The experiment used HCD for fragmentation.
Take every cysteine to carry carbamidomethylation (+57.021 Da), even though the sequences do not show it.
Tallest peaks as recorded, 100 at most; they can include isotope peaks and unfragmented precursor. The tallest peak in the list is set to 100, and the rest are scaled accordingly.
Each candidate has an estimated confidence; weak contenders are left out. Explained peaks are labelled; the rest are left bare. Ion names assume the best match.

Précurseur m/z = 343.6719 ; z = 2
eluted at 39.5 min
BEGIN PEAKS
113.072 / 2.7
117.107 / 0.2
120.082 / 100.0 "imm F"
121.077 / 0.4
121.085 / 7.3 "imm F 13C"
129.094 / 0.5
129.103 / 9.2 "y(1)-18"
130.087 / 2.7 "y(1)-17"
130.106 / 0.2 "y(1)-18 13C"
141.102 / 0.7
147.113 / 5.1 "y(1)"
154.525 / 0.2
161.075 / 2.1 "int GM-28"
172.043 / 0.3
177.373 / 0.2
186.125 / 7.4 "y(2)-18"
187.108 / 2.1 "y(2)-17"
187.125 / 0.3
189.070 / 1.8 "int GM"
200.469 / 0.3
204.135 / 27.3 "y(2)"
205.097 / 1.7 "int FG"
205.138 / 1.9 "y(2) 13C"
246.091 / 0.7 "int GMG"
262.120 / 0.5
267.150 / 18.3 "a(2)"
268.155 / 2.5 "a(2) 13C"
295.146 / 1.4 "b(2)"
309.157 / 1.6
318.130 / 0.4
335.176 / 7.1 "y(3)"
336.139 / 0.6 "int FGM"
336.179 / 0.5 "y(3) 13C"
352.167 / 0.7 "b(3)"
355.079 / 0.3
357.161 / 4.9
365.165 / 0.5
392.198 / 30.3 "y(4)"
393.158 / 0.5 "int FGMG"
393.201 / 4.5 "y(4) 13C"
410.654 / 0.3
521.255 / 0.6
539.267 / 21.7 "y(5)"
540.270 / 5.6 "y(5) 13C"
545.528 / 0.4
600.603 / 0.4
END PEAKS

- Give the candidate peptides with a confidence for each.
  * FFGMGK	firm

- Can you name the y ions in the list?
  y1, y2, y3, y4 and y5.

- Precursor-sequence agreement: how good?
  The calculated m/z comes out at 343.6702, for an error of +5.1 ppm.